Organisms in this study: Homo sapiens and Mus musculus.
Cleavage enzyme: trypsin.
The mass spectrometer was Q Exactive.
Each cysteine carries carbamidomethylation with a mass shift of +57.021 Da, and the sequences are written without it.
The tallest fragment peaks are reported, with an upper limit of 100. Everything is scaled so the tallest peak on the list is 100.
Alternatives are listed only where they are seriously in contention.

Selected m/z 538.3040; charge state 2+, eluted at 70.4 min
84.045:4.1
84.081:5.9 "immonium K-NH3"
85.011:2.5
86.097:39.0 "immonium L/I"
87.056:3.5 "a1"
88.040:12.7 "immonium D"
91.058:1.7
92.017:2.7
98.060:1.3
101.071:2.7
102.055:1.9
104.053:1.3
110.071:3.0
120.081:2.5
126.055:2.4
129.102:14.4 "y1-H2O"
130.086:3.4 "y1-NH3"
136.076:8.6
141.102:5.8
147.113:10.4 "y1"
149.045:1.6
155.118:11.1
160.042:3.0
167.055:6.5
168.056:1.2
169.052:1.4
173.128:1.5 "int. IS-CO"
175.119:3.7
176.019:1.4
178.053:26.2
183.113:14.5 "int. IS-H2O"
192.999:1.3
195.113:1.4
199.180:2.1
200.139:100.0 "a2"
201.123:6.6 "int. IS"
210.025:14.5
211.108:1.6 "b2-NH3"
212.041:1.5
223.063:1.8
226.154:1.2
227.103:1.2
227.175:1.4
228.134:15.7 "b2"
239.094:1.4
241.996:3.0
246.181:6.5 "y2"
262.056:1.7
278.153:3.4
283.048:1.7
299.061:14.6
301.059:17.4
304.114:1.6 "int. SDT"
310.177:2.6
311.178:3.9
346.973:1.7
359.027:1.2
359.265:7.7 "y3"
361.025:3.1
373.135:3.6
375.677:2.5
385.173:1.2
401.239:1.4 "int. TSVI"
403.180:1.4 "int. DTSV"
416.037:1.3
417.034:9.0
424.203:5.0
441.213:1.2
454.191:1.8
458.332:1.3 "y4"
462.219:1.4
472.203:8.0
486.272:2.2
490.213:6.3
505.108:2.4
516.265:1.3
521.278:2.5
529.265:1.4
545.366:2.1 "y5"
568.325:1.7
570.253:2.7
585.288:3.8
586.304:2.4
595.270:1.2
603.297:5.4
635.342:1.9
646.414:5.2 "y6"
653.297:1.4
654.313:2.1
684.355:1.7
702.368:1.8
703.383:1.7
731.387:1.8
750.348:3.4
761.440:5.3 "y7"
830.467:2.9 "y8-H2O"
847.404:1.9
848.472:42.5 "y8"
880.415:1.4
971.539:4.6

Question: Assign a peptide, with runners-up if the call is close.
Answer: NISDTSVIVK
Probability: 0.99
Other candidates: none in contention

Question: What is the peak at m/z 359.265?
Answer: Identity of m/z 359.265: y3 - the last 3 residues (IVK), charge 1+.

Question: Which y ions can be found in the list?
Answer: y1, y2, y3, y4, y5, y6, y7 and y8.